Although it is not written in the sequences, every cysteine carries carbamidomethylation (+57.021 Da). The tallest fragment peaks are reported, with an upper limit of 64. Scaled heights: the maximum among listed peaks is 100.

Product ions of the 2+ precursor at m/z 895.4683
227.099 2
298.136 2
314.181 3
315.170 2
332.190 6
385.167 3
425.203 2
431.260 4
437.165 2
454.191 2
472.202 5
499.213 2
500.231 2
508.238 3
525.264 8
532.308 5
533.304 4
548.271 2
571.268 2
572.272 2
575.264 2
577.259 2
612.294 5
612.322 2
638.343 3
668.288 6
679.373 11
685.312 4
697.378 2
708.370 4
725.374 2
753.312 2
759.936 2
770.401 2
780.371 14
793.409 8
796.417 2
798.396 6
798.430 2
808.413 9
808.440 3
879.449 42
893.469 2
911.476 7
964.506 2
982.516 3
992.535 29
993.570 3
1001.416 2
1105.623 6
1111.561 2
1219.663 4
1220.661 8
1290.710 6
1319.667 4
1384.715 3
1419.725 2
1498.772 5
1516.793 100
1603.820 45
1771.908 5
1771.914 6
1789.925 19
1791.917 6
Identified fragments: [(332.19, "y_3+"), (431.26, "y_4+"), (532.31, "y_5+"), (679.37, "y_6+"), (808.41, "y_7+"), (879.45, "y_8+"), (992.54, "y_9+"), (1105.62, "y_10+"), (1219.66, "y_11+"), (1290.71, "y_12+"), (1419.73, "y_13+"), (1516.79, "y_14+"), (1603.82, "y_15+"), (500.23, "b_5+"), (571.27, "b_6+"), (685.31, "b_7+"), (798.40, "b_8+"), (911.48, "b_9+"), (982.52, "b_10+"), (1111.56, "b_11+"), (314.18, "y_3-H2O+"), (315.17, "y_3-NH3+"), (1498.77, "y_14-H2O+"), (793.41, "y_15-H2O++"), (668.29, "b_7-NH3+"), (893.47, "b_9-H2O+"), (964.51, "b_10-H2O+"), (770.40, "a_8+"), (1789.93, "precursor+"), (227.10, "int. PE"), (298.14, "int. PEA"), (385.17, "int. SPEA"), (525.26, "int. PEANL"), (638.34, "int. PEANLI")]
Peptide candidates:
* SVSPEANLIAEFTVQGK	firm
Modified residues: none | Elemental formula: C79H128N20O27 | Theoretical neutral mass: 1788.9258 Da | Mass error: -2.1 ppm | Matched intensity: 78% | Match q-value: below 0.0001 | Source protein: Complement C4B (Chido/Rodgers blood group) (c4b, A0A8D0CMF4) | Residues: 1294-1310 | Neutral mass: 1788.922 Da | Order taken from the database: S1-V2, Q15-K17

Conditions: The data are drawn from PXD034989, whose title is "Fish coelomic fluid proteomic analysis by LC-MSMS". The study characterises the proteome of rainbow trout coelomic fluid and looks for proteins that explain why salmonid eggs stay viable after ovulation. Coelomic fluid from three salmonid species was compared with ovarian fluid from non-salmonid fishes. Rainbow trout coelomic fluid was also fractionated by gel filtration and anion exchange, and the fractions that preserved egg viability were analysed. Protease for the digest: trypsin. What were the spectra measured on? timsTOF Pro.